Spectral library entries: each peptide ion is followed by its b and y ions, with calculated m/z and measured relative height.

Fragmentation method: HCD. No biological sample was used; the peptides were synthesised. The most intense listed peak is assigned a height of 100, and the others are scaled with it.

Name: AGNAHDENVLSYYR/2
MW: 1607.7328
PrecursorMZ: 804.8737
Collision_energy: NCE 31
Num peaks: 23
129.066 2 b2
175.119 20 y1
243.109 24 b3
314.146 7 b4
338.182 10 y2
501.246 6 y3
566.232 12 b6
588.278 27 y4
648.304 63 y10 2+
683.823 17 y11 2+
695.274 5 b7
701.362 26 y5
740.844 6 y12 2+
769.355 4 y13 2+
800.430 11 y6
809.317 10 b8
908.386 9 b9
914.473 23 y7
1021.470 7 b10
1043.516 35 y8
1158.543 100 y9
1295.601 34 y10
1366.639 5 y11

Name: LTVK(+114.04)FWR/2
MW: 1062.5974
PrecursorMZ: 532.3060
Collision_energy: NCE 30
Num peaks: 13
175.119 19 y1
215.139 37 b2
361.198 27 y2
375.706 14 y4 2+
425.240 51 y5 2+
475.764 30 y6 2+
508.267 61 y3
556.345 6 b4
703.414 4 b5
750.405 99 y4
849.473 100 y5
889.493 2 b6
950.521 48 y6

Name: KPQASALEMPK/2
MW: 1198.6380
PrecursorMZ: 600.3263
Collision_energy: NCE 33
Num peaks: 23
147.113 11 y1
226.155 30 b2
244.166 100 y2
354.214 5 b3
375.206 18 y3
413.227 1 b8 2+
425.251 3 b4
478.747 3 b9 2+
487.752 1 y9 2+
504.249 4 y4
512.283 2 b5
527.273 2 b10 2+
536.279 38 y10 2+
583.320 7 b6
617.333 3 y5
688.370 3 y6
696.404 9 b7
775.402 9 y7
825.446 30 b8
846.439 18 y8
956.487 32 b9
974.498 12 y9
1071.550 24 y10

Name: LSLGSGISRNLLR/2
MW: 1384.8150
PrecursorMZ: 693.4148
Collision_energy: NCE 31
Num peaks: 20
175.119 100 y1
201.123 21 b2
288.203 8 y2
371.229 3 b4
401.287 5 y3
458.261 2 b5
464.788 6 y8 2+
493.275 3 b10 2+
508.304 3 y9 2+
515.330 11 y4
536.815 8 y10 2+
549.817 6 b11 2+
593.357 18 y11 2+
628.366 13 b7
636.873 15 y12 2+
871.500 8 b9
985.543 6 b10
1072.622 3 y10
1098.627 11 b11
1211.711 55 b12